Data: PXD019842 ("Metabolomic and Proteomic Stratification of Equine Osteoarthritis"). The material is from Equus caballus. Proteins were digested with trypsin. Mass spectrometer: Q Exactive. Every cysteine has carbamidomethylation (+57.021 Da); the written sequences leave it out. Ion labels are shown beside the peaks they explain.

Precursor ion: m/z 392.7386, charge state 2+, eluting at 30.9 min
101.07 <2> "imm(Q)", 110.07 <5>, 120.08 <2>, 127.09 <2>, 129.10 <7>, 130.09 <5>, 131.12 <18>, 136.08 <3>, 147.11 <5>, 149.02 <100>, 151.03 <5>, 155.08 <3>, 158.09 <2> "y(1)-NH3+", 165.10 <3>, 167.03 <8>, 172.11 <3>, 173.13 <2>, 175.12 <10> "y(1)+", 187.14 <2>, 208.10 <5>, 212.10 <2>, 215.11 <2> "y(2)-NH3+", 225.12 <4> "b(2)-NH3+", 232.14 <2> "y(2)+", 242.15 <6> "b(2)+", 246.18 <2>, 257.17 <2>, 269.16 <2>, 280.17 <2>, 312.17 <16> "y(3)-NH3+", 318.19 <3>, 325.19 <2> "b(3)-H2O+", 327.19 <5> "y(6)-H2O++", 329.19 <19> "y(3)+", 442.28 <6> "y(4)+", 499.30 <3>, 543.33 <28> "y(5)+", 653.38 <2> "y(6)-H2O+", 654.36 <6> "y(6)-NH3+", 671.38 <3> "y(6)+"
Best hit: LQTLPGR - near certain
Modified residues: none
Elemental formula: C34H61N11O10
Calculated mass: 783.4603 Da
Precursor error: +3.0 ppm
Intensity explained: 38%
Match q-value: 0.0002
Protein: Carboxypeptidase N subunit 2 (CPN2, A0A9L0SFU2)
Position in protein: 200-206
Neutral mass: 783.463 Da
Order not shown by the fragments: none